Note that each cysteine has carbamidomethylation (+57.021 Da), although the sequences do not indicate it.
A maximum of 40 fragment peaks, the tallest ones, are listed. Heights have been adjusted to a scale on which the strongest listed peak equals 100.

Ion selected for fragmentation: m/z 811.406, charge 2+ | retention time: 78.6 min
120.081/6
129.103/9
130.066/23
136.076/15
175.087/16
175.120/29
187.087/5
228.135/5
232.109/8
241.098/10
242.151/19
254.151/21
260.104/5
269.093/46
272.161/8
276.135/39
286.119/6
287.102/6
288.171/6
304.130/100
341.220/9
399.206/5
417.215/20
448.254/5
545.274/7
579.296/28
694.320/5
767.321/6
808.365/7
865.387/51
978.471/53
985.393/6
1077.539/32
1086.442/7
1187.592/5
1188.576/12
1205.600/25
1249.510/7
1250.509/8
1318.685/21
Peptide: TW(ox)IQVIGNDMTTAR
Confidence in the match: 75%
Peaks accounted for:
120.081/6 [n/a]
129.103/9 [n/a]
130.066/23 [n/a]
136.076/15 [n/a]
175.087/16 [n/a]
175.120/29 [y1]
187.087/5 [n/a]
228.135/5 [int. QV]
232.109/8 [n/a]
241.098/10 [n/a]
242.151/19 [int. IQ]
254.151/21 [n/a]
260.104/5 [n/a]
269.093/46 [n/a]
272.161/8 [n/a]
276.135/39 [a2]
286.119/6 [b2-H2O]
287.102/6 [int. GND]
288.171/6 [n/a]
304.130/100 [b2]
341.220/9 [int. IQV]
399.206/5 [b3-H2O]
417.215/20 [b3]
448.254/5 [y4]
545.274/7 [b4]
579.296/28 [y5]
694.320/5 [y6]
767.321/6 [n/a]
808.365/7 [y7]
865.387/51 [y8]
978.471/53 [y9]
985.393/6 [n/a]
1077.539/32 [y10]
1086.442/7 [n/a]
1187.592/5 [y11-H2O]
1188.576/12 [y11-NH3]
1205.600/25 [y11]
1249.510/7 [n/a]
1250.509/8 [n/a]
1318.685/21 [y12]

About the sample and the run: The study covers Candidatus Kuenenia stuttgartensis and Candidatus Brocadia sapporoensis. Recorded for this sample: material: enrichment culture biomass. The protease used was trypsin. Measured on Q Exactive (HCD).